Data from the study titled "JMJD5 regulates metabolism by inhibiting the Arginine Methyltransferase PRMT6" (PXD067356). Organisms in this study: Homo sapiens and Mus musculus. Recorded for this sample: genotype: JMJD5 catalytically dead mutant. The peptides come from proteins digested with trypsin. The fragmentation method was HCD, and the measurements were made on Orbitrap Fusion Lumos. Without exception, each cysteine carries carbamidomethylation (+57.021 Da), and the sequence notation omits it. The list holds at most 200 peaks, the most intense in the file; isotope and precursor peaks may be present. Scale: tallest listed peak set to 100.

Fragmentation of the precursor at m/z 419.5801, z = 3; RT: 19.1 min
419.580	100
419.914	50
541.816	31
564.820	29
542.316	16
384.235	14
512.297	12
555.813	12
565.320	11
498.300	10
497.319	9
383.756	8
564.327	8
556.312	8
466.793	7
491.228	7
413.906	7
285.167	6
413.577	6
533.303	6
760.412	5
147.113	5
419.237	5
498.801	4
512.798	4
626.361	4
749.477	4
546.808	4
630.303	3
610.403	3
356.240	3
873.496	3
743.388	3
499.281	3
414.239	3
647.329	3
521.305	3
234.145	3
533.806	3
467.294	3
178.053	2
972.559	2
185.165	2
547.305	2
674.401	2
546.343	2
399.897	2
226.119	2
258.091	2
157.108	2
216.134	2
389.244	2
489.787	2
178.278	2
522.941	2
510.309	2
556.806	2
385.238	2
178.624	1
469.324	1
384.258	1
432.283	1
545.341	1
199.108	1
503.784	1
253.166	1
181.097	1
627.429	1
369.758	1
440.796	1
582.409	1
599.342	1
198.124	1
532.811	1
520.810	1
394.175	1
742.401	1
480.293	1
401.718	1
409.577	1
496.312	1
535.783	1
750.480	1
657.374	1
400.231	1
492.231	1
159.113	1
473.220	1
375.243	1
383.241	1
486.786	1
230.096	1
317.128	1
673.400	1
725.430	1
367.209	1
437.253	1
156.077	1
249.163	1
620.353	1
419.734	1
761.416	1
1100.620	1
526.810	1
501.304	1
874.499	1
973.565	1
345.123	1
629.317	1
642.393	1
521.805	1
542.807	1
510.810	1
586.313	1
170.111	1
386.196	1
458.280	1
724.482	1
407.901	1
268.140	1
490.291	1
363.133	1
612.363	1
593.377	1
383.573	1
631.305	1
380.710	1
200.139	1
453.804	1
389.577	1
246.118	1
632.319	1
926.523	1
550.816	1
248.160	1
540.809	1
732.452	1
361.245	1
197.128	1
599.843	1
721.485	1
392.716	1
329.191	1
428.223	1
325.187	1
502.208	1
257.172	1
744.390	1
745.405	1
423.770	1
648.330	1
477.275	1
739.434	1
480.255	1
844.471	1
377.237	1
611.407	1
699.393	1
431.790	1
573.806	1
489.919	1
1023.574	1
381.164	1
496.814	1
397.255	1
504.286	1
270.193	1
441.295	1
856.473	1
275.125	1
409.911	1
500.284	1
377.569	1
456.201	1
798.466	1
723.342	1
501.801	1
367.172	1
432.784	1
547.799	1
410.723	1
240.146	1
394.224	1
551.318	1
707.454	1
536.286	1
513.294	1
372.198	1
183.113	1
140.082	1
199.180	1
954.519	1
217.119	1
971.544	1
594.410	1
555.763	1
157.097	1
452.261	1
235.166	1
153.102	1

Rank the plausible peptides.
1) RQVLIRPCSK (almost certain, 99%)

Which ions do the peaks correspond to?
precursor+++ 419.58; precursor+++ M+1 419.91; y9-H2O++ 541.82; y9-H2O++ M+1 542.32; b3+ 384.24; b8++ 512.30; b9++ 555.81; b4+ 497.32; b6++ 383.76; b9++ M+1 556.31; y4+ 491.23; precursor-NH3+++ 413.91; b2+ 285.17; precursor-H2O+++ 413.58; y6+ 760.41; y1+ 147.11; b8++ M+1 512.80; b6-NH3+ 749.48; b9-H2O++ 546.81; y5-NH3+ 630.30; b5+ 610.40; a3+ 356.24; y7+ 873.50; y6-NH3+ 743.39; precursor-NH3+++ M+1 414.24; y5+ 647.33; y2+ 234.15; y8+ 972.56; b9-H2O++ M+1 547.31; internal PC 258.09; y2-H2O+ 216.13; b3+ M+1 385.24; a4+ 469.32; b6++ M+1 384.26; b7++ 432.28; b8-NH3++ 503.78; a5+ 582.41; y3+ 394.18; y6-H2O+ 742.40; b4-NH3+ 480.29; b6-NH3+ M+1 750.48; y4+ M+1 492.23; y4-H2O+ 473.22; b6-NH3++ 375.24; y8++ 486.79; internal PC-CO 230.10; b3-NH3+ 367.21; y7++ 437.25; b4++ 249.16; y6+ M+1 761.42; y9+ 1100.62; y7+ M+1 874.50; y8+ M+1 973.57; internal PCS 345.12; y5-H2O+ 629.32; b2-NH3+ 268.14; b5-NH3+ 593.38; y5-NH3+ M+1 631.31; y6++ 380.71; y4++ 246.12; y9++ 550.82; a2+ 257.17; y6-NH3+ M+1 744.39; b7-NH3++ 423.77; y5+ M+1 648.33; b5+ M+1 611.41; b8-NH3++ M+1 504.29; internal IR 270.19; y7-NH3+ 856.47; b7++ M+1 432.78; y9++ M+1 551.32; y6-NH3++ 372.20; y2-NH3+ 217.12

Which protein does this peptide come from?
Small ribosomal subunit protein uS8 (RPS15A, P62244, Homo sapiens), residues 23 to 32.

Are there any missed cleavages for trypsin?
The enzyme failed to cut after R1, giving a count of 1.

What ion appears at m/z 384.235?
Ion b3+ is the peak at m/z 384.235: the first 3 residues (RQV), charge 1+.

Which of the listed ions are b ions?
b2, b3, b4, b5, b6, b7, b8 and b9.